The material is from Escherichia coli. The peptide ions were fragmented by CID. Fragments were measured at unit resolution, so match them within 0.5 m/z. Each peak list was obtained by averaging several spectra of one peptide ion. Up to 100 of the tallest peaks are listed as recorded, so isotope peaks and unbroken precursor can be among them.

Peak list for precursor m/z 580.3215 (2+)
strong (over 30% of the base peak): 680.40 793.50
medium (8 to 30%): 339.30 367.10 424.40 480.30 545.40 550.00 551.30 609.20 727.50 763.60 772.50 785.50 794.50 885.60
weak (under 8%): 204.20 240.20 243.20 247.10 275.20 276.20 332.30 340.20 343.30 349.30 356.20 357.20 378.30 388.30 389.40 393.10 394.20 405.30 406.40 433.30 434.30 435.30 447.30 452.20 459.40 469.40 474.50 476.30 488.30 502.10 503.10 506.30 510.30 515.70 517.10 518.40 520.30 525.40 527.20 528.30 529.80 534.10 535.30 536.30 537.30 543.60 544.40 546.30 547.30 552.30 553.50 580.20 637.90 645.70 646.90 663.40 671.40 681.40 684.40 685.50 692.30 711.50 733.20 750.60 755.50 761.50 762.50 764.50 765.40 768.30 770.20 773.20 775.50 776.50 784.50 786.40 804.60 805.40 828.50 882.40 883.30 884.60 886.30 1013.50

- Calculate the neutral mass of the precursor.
  1158.628 Da = 2 × (m/z − 1.00728).

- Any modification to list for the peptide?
  Yes, the peptide bears cyclisation to pyroglutamate on Q1.

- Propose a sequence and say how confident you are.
  * Q[Gln->pyro-Glu]AAILEYLQK - 99%

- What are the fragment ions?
  m/z 275.20: y2+
m/z 388.30: y3+
m/z 551.30: y4+
m/z 680.40: y5+
m/z 793.50: y6+
m/z 367.10: b4+
m/z 480.30: b5+
m/z 609.20: b6+
m/z 772.50: b7+
m/z 885.60: b8+
m/z 1013.50: b9+
m/z 775.50: y6-H2O+
m/z 349.30: b4-H2O+
m/z 339.30: a4+
m/z 552.30: y4+ M+1
m/z 681.40: y5+ M+1
m/z 794.50: y6+ M+1

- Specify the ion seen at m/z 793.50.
  It is y6+ at m/z 793.50: the last 6 residues (LEYLQK), charge 1+.

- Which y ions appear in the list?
  y2, y3, y4, y5 and y6.

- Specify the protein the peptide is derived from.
  Glucitol operon repressor (srlR, P15082), residues 7 to 16.